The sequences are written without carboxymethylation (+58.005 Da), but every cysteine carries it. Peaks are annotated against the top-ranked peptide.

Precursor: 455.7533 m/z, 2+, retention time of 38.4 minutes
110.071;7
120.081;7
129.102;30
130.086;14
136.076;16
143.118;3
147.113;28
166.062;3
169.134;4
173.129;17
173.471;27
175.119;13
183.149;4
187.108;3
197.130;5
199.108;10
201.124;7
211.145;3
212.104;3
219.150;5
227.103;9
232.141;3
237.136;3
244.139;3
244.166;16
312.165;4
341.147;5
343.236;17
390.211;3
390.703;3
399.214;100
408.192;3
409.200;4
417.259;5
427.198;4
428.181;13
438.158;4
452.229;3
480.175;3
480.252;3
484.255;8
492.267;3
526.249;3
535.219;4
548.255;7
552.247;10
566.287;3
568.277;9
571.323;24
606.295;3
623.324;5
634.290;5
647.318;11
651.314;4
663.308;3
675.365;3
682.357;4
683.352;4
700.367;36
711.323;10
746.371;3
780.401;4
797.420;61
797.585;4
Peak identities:
147.113 → y1
343.236 → y3
571.323 → y5
700.367 → y6
797.420 → y7
399.214 → y7²⁺
211.145 → b2
568.277 → b5
129.102 → y1-H2O
130.086 → y1-NH3
682.357 → y6-H2O
780.401 → y7-NH3
390.211 → y7-H2O²⁺
390.703 → y7-NH3²⁺
647.318 → b6-H2O
183.149 → a2
169.134 → internal-PV-CO
197.130 → internal-PV
199.108 → internal-PE-CO
212.104 → internal-NP
227.103 → internal-PE
341.147 → internal-PEN
552.247 → internal-PENNP
651.314 → internal-PENNPV
Sequence: IPENNPVK
How sure: 99%
PTMs: none; Formula: C40H67N11O13; Mass error: +0.1 ppm; Taxon: Homo sapiens; Measured neutral mass: 909.492 Da

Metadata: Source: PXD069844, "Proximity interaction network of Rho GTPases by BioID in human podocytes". The sample analysed here came from Homo sapiens. Doxycycline-induced BirA-Rho GTPase, 50 uM biotin 16 h, RIPA lysis, streptavidin pulldown, gel stacking band, trypsin digestion, nanoLC 3 h gradient, Orbitrap Fusion HCD, Mascot search. Proteins were digested with trypsin. Spectrometer: Orbitrap Fusion.